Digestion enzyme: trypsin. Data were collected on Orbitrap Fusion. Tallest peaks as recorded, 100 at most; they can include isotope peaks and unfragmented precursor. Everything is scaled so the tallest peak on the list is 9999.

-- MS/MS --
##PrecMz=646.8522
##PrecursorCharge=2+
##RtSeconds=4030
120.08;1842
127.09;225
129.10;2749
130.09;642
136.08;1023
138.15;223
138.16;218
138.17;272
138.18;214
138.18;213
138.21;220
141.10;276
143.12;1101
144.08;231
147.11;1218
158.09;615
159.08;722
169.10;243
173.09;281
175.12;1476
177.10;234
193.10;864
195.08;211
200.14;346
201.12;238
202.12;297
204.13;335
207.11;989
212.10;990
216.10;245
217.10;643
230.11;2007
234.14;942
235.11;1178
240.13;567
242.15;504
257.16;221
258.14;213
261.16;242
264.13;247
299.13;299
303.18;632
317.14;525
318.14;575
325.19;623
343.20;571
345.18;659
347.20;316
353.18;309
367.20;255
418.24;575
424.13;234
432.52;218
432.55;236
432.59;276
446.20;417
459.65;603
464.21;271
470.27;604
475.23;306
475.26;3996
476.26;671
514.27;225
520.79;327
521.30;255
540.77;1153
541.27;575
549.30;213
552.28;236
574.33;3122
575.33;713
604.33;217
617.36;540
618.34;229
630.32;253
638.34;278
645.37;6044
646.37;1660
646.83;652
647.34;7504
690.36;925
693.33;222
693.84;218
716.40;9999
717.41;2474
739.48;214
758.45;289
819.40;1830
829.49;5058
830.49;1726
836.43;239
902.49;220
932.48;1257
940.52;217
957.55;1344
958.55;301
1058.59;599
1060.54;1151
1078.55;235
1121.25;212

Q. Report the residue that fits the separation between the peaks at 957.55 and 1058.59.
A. The gap is 101.04, which matches threonine (T), residue mass 101.05.

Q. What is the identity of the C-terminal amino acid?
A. Arginine (R).

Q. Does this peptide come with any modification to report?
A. None to report.

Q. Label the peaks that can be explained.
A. 175.12 y1 +R, 347.20 y3 +TA, 418.24 y4 +A, 475.26 y5 +G, 574.33 y6 +V, 716.40 y8 +AA, 829.49 y9 +L, 957.55 y10 +Q, 1058.59 y11 +T, 235.11 b2 +FS, 464.21 b4 +TQ, 158.09 y1-NH3, 940.52 y10-NH3, 470.27 y10-H2O 2+, 520.79 y11-H2O 2+, 217.10 b2-H2O, 318.14 b3-H2O, 446.20 b4-H2O, 630.32 b6-H2O, 207.11 a2, 638.34 p-NH3 2+, 173.09 internal AT, 202.12 internal TQ-CO, 212.10 internal TQ-H2O, 230.11 internal TQ, 242.15 internal QL, 299.13 internal STQ-H2O, 317.14 internal STQ, 325.19 internal TQL-H2O, 343.20 internal TQL, 120.08 F immonium, 476.26 y5 isotope, 521.30 y11-H2O 2+ isotope, 575.33 y6 isotope, 717.41 y8 isotope, 830.49 y9 isotope, 958.55 y10 isotope

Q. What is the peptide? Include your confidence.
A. FSTQLAAVGATAR (prob. 99%)

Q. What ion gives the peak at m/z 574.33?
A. The peak at m/z 574.33 is assigned to y6, which represents the last 6 residues (VGATAR), charge 1+.

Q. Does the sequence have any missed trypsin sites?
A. The peptide contains none.

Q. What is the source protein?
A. NAD(P)-binding domain-containing protein (LOC123070463, A0A9R1FK39), residues 418 to 430; it is shared, with other genes numbering 2.